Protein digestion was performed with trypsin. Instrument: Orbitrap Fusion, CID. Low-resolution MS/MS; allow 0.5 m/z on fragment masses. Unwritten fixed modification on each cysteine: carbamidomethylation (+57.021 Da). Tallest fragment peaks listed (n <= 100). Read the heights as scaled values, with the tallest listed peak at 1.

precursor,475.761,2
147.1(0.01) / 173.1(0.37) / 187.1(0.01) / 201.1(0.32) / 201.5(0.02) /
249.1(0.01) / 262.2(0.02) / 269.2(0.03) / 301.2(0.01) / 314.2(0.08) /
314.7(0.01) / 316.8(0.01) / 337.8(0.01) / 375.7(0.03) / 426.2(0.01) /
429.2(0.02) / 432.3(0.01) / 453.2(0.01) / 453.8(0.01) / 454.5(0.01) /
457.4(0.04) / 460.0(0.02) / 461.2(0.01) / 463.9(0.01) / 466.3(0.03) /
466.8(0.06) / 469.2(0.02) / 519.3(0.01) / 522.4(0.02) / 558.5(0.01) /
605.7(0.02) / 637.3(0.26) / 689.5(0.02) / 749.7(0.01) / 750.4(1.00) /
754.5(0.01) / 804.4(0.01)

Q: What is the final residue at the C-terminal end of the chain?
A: K, that is, lysine.

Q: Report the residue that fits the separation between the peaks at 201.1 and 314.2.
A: With a residue mass of 113.1, leucine or isoleucine (L/I) matches the gap of 113.1.

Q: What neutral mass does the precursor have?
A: Computed: 949.507 Da. Method: (m/z − 1.00728) × 2.

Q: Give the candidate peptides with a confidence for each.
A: SLIDFLDK
Reliability: very strong, 99%
Next best: nothing close

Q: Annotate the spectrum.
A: y2 at 262.2, y4 at 522.4, y5 at 637.3, y6 at 750.4, y6 2+ at 375.7, b2 at 201.1, b3 at 314.2, a2 at 173.1, p-H2O 2+ at 466.8